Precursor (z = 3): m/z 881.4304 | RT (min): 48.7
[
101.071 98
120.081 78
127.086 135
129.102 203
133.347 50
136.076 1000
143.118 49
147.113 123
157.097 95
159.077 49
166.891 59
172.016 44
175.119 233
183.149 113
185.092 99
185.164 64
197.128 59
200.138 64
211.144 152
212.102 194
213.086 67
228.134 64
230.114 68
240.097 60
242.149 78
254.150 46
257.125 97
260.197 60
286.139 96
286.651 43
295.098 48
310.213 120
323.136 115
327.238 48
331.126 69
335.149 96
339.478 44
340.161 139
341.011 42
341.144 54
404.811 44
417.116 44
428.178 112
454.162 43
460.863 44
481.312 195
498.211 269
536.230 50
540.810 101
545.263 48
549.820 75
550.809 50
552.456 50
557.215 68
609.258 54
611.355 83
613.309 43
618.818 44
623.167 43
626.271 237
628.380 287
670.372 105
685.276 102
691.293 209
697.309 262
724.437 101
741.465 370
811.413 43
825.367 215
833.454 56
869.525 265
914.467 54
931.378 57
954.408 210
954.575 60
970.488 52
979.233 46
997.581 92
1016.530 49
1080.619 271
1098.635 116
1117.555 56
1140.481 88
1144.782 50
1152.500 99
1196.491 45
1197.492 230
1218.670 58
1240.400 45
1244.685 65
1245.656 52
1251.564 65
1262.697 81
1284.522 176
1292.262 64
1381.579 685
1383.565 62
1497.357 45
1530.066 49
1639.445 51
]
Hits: {"[+43.0058]-PLVKFIQQTYPSGGEEQAQYC[+57.0215]R": 0.75, "PLVK[+43.0058]FIQQTYPSGGEEQAQYC[+57.0215]R": 0.25}
Localization is not certain.
Source protein: Programmed cell death 6-interacting protein (PDCD6IP, Q8WUM4); Location: 20-41; Organism: Homo sapiens; Observed mass: 2641.269 Da
Peaks accounted for (top candidate): 175.119 is y1, 335.149 is y2, 498.211 is y3, 626.271 is y4, 697.309 is y5, 825.367 is y6, 954.408 is y7, 1140.481 is y9, 1197.492 is y10, 1284.522 is y11, 1381.579 is y12, 691.293 is y12²⁺, 254.150 is b2, 481.312 is b4, 628.380 is b5, 741.465 is b6, 869.525 is b7, 997.581 is b8, 1098.635 is b9, 549.820 is b9²⁺, 611.355 is b5-NH3, 724.437 is b6-NH3, 1080.619 is b9-H2O, 540.810 is b9-H2O²⁺, 157.097 is PS-CO internal, 185.092 is PS internal, 212.102 is QT-H2O internal, 230.114 is QT internal, 242.149 is IQ internal, 257.125 is QQ internal, 331.126 is SGGE internal, 428.178 is PSGGE internal, 101.071 is imm. Q, 120.081 is imm. F, 136.076 is imm. Y

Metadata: Organism of origin: Homo sapiens. Experimental condition: clinical group: histologically normal; time: adult; material: CD4+ T cells; extract: SDS-PAGE gel protein fractionation; method: gel fractionation, LTQ Orbitrap Velos; fraction: 33. Proteins were cut into peptides with trypsin. Precursors were fragmented using HCD.